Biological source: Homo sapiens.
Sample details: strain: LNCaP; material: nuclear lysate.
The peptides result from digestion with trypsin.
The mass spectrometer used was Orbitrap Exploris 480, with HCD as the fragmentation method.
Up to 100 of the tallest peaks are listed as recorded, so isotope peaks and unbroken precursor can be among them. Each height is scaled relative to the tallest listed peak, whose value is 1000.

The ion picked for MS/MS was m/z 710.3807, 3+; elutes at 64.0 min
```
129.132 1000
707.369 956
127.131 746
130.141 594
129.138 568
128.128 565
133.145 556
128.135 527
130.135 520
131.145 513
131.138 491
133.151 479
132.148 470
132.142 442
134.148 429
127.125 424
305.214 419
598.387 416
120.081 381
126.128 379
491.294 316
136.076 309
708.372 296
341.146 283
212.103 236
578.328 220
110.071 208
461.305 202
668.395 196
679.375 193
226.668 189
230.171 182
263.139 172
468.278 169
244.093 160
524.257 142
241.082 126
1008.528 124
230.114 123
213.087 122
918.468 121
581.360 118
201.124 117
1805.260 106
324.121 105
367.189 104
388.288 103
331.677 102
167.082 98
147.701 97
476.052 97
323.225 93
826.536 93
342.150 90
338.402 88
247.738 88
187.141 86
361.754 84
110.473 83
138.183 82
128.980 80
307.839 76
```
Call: [TMTpro]-WSEPNEEELIK[TMTpro]F
Confidence: likely
Neutral mass: 2128.120 Da
Explained peaks:
120.081 immonium F
126.128 reporter ion
127.125 reporter ion
127.131 reporter ion
128.128 reporter ion
128.135 reporter ion
129.132 reporter ion
129.138 reporter ion
130.135 reporter ion
130.141 reporter ion
131.138 reporter ion
131.145 reporter ion
132.142 reporter ion
132.148 reporter ion
133.145 reporter ion
133.151 reporter ion
134.148 reporter ion
305.214 intact tag
341.146 internal EPN
342.150 internal EPN M+1
491.294 b1
578.328 b2
581.360 y2-17
598.387 y2
679.375 a3
707.369 b3
708.372 b3 M+1
918.468 b5